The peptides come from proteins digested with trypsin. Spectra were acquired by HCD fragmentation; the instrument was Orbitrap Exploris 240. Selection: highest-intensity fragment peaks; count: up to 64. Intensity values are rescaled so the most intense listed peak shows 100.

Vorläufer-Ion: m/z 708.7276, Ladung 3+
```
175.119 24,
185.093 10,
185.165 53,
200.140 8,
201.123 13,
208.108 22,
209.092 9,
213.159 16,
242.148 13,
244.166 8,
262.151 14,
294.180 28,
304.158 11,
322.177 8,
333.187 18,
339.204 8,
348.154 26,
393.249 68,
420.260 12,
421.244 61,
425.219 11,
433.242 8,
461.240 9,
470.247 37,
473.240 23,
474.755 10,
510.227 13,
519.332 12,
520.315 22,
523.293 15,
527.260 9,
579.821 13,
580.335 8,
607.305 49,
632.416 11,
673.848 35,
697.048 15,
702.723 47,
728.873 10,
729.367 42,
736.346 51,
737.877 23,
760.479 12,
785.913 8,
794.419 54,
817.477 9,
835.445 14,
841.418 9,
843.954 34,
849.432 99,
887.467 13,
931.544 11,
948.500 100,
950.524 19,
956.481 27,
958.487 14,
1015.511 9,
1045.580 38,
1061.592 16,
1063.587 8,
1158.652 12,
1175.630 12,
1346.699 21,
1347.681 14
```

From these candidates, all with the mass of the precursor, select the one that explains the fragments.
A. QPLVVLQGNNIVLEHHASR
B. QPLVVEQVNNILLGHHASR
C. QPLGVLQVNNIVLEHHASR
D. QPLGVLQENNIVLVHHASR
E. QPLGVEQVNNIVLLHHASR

The peptide is QPLVVLQGNNIVLEHHASR (A).

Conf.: secure, 99%
Annotated peaks: 175.119 [y1] | 185.165 [int LV-28] | 208.108 [b2-18] | 209.092 [b2-17] | 213.159 [int LV] | 242.148 [int LQ] | 262.151 [y2] | 304.158 [y5(2+)] | 322.177 [b3-17] | 333.187 [y3] | 339.204 [b3] | 420.260 [b4-18] | 421.244 [b4-17] | 425.219 [y7(2+)] | 470.247 [y4] | 474.755 [y8(2+)] | 519.332 [b5-18] | 520.315 [b5-17] | 607.305 [y5] | 632.416 [b6-18] | 673.848 [y12(2+)] | 702.723 [precursor-18(3+)] | 728.873 [y13-18(2+)] | 729.367 [y13-17(2+)] | 736.346 [y6] | 737.877 [y13(2+)] | 760.479 [b7-18] | 785.913 [y14-17(2+)] | 794.419 [y14(2+)] | 835.445 [y15-17(2+)] | 843.954 [y15(2+)] | 849.432 [y7] | 931.544 [b9-18] | 948.500 [y8] | 1045.580 [b10-18] | 1061.592 [y9] | 1063.587 [b10] | 1158.652 [b11-18] | 1175.630 [y10] | 1346.699 [y12]